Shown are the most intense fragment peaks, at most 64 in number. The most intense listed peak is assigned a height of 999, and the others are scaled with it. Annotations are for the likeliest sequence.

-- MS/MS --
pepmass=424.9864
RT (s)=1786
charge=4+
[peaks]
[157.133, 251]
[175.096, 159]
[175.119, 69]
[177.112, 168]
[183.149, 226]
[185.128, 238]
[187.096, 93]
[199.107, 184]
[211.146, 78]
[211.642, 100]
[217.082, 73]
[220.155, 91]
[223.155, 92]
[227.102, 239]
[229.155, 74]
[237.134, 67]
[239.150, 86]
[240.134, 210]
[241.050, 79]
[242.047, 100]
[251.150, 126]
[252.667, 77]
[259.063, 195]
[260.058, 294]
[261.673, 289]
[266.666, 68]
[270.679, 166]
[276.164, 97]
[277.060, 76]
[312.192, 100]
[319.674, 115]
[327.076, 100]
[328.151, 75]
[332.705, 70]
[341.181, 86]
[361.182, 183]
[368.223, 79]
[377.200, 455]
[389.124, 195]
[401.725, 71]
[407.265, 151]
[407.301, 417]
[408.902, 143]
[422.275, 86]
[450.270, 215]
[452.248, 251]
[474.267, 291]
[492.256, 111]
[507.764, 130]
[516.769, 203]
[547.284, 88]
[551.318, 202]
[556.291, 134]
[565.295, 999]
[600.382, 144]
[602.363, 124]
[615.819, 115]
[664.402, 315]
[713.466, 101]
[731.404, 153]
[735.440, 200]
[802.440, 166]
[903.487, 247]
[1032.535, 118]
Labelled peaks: 157.133 -> int(LA-CO), 185.128 -> int(LA), 199.107 -> int(TP), 227.102 -> int(PE), 239.150 -> b2-H2O, 240.134 -> b2-NH3, 276.164 -> b5-NH3^2, 312.192 -> int(PIT), 328.151 -> int(TPE), 361.182 -> y3, 377.200 -> y10^3, 401.725 -> y7^2, 450.270 -> b4-NH3, 452.248 -> y8^2, 474.267 -> y4, 507.764 -> y9-H2O^2, 516.769 -> y9^2, 551.318 -> b5-NH3, 556.291 -> y10-H2O^2, 565.295 -> y10^2, 602.363 -> y5, 615.819 -> y11^2, 731.404 -> y6, 802.440 -> y7, 903.487 -> y8, 1032.535 -> y9
Best hit: QKPITPETAEKLARD
Confidence in the match: near certain
Competing matches: none close
Monoisotopic mass: 1695.9155 Da; Precursor error: +0.6 ppm; Explained intensity: 52%; Protein match: Cell division control protein 42 homolog (CDC42, P60953); Position in protein: 134-148; Taxon: Homo sapiens

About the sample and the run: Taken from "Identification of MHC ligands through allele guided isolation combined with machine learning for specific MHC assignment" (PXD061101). The material is from Homo sapiens. W6/32 immunoprecipitation of MHC class I from CHAPS lysates, TFA elution, split onto C18 Sep-Pak with 5/20/35/50% ACN or sequential elution, C18 desalting; nanoLC (EASY-nLC 1200, C18-AQ, 44 min) on Orbitrap Exploris 480 / Q Exactive, DDA. Experimental condition: strain: LP-1; material: cell line MHC class I immunopeptides; extract: 50% acetonitrile C18 elution. Enzyme field: none; sample not digested. The fragmentation method was HCD.